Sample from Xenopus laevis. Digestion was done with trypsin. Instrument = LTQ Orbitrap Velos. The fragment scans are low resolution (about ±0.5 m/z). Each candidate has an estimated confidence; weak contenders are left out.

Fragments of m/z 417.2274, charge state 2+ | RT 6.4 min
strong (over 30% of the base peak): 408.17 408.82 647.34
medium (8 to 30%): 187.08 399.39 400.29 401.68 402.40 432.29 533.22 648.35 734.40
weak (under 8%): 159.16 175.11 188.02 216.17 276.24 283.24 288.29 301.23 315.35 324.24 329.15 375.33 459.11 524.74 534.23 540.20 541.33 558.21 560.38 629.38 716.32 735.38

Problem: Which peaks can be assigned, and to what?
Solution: 175.11: y_1, 276.24: y_2, 375.33: y_3, 432.29: y_4, 533.22: y_5, 647.34: y_6, 324.24: y_6(2+), 734.40: y_7, 187.08: b_2, 301.23: b_3, 402.40: b_4, 459.11: b_5, 558.21: b_6, 315.35: y_6-H2O(2+), 159.16: a_2, 408.17: prec-H2O(2+), 534.23: y_5 M+1, 648.35: y_6 M+1, 735.38: y_7 M+1

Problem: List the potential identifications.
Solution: VSNTGVTR
How sure: firm

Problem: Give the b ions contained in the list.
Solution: b2, b3, b4, b5 and b6.

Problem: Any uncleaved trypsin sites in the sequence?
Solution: No, none.

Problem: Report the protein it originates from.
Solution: T-complex protein 1 subunit delta (cct4.L, Q6GN66), residues 233 to 240.

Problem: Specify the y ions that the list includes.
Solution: y1, y2, y3, y4, y5, y6 and y7.